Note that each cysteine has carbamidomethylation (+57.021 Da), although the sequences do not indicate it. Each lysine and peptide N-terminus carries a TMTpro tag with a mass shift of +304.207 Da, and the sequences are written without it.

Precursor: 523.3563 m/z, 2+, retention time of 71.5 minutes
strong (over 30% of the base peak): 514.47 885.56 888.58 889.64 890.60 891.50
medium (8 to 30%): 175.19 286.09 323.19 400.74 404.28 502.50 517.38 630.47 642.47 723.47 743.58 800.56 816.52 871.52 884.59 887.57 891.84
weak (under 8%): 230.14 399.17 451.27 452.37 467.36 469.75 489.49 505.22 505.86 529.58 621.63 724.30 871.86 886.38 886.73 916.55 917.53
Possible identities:
#1 VLLIGAR: confident
PTMs: only the fixed ones
Calculated monoisotopic mass: 1044.6980 Da
Intensity explained: 31%
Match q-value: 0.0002
Assignments:
| m/z | ion |
|---|---|
| 175.19 | y1 |
| 286.09 | y3-17 |
| 399.17 | y4-17 |
| 404.28 | b1 |
| 489.49 | a2 |
| 514.47 | prec-18^2+ |
| 517.38 | b2 |
| 630.47 | b3 |
| 642.47 | y6 |
| 743.58 | b4 |
| 800.56 | b5 |
| 871.52 | b6 |

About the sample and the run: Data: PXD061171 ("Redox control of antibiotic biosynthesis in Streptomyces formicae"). Species of origin: Streptomyces formicae. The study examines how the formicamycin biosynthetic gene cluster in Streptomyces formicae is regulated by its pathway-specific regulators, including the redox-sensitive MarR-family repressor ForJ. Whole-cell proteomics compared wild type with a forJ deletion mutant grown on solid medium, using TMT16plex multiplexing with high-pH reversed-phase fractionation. Recorded for this sample: material: whole-cell biomass; medium: SFM agar; time: 5 days growth. Protein cleavage by trypsin. Fragmentation was carried out by CID, with Orbitrap Eclipse as the instrument. Fragment tolerance: 0.5 m/z.